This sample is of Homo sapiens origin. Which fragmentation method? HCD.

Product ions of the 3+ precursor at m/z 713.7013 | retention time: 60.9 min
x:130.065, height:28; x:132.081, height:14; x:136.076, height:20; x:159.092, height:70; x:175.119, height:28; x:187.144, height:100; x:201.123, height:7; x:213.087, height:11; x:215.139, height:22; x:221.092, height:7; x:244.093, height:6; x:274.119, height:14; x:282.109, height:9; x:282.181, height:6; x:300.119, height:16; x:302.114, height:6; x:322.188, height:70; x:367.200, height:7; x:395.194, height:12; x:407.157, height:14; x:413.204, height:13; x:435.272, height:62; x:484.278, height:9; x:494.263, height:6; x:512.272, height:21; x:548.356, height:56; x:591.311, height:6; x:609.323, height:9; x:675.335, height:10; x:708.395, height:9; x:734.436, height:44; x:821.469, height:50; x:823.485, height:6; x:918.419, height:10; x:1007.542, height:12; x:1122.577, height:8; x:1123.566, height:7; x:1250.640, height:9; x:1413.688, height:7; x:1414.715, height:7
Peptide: TLPDSLVYGADWSWLLFR
Chance of being right: 0.99
Close rivals: nothing close
Elemental formula: C103H147N23O27; Calculated mass: 2138.0837 Da; Share of listed intensity explained: 86%; Residues whose order the peaks leave open: T1-L2, P3-V7, G9-A10
Peak identities:
x:130.065, height:28, id:n/a; x:132.081, height:14, id:n/a; x:136.076, height:20, id:imm(Y); x:159.092, height:70, id:imm(W); x:175.119, height:28, id:y1; x:187.144, height:100, id:a2; x:201.123, height:7, id:internal SL; x:213.087, height:11, id:internal PD; x:215.139, height:22, id:b2; x:221.092, height:7, id:internal YG; x:244.093, height:6, id:internal GAD; x:274.119, height:14, id:internal WS; x:282.109, height:9, id:internal PDS-H2O; x:282.181, height:6, id:n/a; x:300.119, height:16, id:internal PDS; x:302.114, height:6, id:internal DW; x:322.188, height:70, id:y2; x:367.200, height:7, id:n/a; x:395.194, height:12, id:n/a; x:407.157, height:14, id:internal YGAD; x:413.204, height:13, id:internal LPDS; x:435.272, height:62, id:y3; x:484.278, height:9, id:n/a; x:494.263, height:6, id:n/a; x:512.272, height:21, id:internal PDSLV; x:548.356, height:56, id:y4; x:591.311, height:6, id:n/a; x:609.323, height:9, id:b6-H2O; x:675.335, height:10, id:internal PDSLVY; x:708.395, height:9, id:b7-H2O; x:734.436, height:44, id:y5; x:821.469, height:50, id:y6; x:823.485, height:6, id:n/a; x:918.419, height:10, id:n/a; x:1007.542, height:12, id:y7; x:1122.577, height:8, id:y8; x:1123.566, height:7, id:n/a; x:1250.640, height:9, id:y10; x:1413.688, height:7, id:y11; x:1414.715, height:7, id:n/a